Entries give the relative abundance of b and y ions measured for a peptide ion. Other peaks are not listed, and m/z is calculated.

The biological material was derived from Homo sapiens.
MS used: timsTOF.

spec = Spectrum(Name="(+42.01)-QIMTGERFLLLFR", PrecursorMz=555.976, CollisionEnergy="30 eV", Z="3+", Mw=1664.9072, data={1005.482: (13, "b8"), 661.440: (62, "y5"), 548.355: (100, "y4"), 503.245: (18, "b8++"), 175.119: (25, "y1")})

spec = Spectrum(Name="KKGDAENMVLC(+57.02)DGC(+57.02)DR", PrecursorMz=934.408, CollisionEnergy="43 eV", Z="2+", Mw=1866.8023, data={973.477: (84, "b9"), 782.256: (46, "y6"), 622.225: (39, "y5"), 500.283: (45, "b5"), 429.246: (33, "b4"), 257.197: (100, "b2")})

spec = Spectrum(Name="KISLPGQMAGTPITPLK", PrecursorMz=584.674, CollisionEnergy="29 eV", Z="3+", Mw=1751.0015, data={1213.661: (20, "y12"), 1084.582: (21, "b11"), 1028.581: (18, "y10"), 983.534: (21, "b10"), 926.513: (14, "b9"), 897.540: (24, "y9"), 855.476: (35, "b8"), 826.503: (100, "y8"), 769.482: (42, "y7"), 724.435: (93, "b7"), 668.434: (84, "y6"), 655.860: (44, "y13++"), 596.377: (22, "b6"), 571.381: (41, "y5"), 492.271: (30, "b10++"), 458.297: (20, "y4"), 442.302: (20, "b4"), 385.245: (43, "y7++"), 362.721: (35, "b7++"), 357.250: (53, "y3"), 334.721: (54, "y6++"), 260.197: (45, "y2"), 242.186: (44, "b2")})

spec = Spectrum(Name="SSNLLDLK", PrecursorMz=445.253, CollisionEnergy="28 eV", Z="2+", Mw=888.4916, data={715.435: (43, "y6"), 601.392: (100, "y5"), 488.308: (82, "y4"), 402.198: (57, "b4"), 375.224: (80, "y3"), 260.197: (57, "y2")})

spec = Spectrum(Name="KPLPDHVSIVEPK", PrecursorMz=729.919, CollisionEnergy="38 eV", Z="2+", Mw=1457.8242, data={1233.684: (33, "y11"), 1215.673: (56, "b11"), 1120.600: (40, "y10"), 1086.631: (15, "b10"), 1023.547: (61, "y9"), 987.562: (33, "b9"), 908.520: (48, "y8"), 874.478: (37, "b8"), 787.446: (33, "b7"), 771.461: (37, "y7"), 688.378: (58, "b6"), 672.393: (50, "y6"), 551.319: (31, "b5"), 472.277: (55, "y4"), 373.208: (46, "y3"), 339.239: (59, "b3"), 244.166: (100, "y2"), 226.155: (36, "b2")})

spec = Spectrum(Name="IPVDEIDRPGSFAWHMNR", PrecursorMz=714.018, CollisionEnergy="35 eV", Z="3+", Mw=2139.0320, data={1013.981: (74, "y17++"), 965.455: (25, "y16++"), 915.921: (81, "y15++"), 858.407: (56, "y14++"), 793.886: (49, "y13++"), 743.341: (23, "y5"), 699.357: (23, "b13++"), 679.830: (22, "y11++"), 420.202: (54, "y3"), 372.174: (100, "y5++")})

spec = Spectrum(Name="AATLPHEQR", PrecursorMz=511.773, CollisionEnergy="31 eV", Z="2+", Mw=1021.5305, data={951.501: (27, "y8"), 880.464: (22, "y7"), 779.416: (25, "y6"), 666.332: (100, "y5"), 569.279: (17, "y4"), 432.220: (21, "y3"), 303.178: (20, "y2"), 244.129: (22, "b3")})

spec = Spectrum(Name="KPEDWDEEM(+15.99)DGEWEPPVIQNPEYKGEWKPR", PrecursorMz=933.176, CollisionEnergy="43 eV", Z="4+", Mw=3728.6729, data={1351.139: (56, "y22++"), 1029.416: (30, "b8"), 920.989: (49, "y15++"), 900.373: (62, "b7"), 772.410: (37, "y6"), 771.331: (100, "b6"), 715.389: (51, "y5"), 702.357: (8, "y11++"), 656.304: (67, "b5"), 586.346: (60, "y4"), 470.225: (59, "b4")})

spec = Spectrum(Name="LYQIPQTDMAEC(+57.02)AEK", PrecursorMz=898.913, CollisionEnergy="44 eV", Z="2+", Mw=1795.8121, data={1392.613: (25, "y12"), 1279.529: (49, "y11"), 1054.418: (15, "y9"), 838.343: (52, "y7"), 707.303: (32, "y6"), 636.266: (21, "y5"), 615.350: (15, "b5"), 518.297: (53, "b4"), 507.223: (24, "y4"), 405.213: (100, "b3"), 277.155: (26, "b2")})

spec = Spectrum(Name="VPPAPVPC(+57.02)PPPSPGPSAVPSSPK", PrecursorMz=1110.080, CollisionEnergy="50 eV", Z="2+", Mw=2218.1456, data={1110.579: (65, "y12"), 1109.581: (25, "b11"), 1023.547: (21, "y11"), 1012.528: (20, "b10"), 818.423: (17, "b8"), 561.340: (100, "b6"), 462.271: (55, "b5"), 365.218: (94, "b4")})

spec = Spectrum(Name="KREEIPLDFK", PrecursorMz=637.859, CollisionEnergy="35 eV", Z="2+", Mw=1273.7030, data={1146.615: (60, "y9"), 1128.605: (20, "b9"), 990.514: (22, "y8"), 981.536: (100, "b8"), 866.509: (37, "b7"), 861.472: (32, "y7"), 753.425: (18, "b6"), 732.429: (52, "y6"), 656.373: (81, "b5"), 619.345: (54, "y5"), 543.289: (52, "b4"), 522.292: (15, "y4"), 409.208: (32, "y3"), 294.181: (23, "y2")})

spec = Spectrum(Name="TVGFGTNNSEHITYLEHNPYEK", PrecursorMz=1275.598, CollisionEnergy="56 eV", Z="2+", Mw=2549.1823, data={1192.563: (100, "y9"), 1007.443: (41, "b10"), 791.368: (97, "b8"), 787.373: (46, "y6"), 650.314: (58, "y5"), 536.271: (74, "y4")})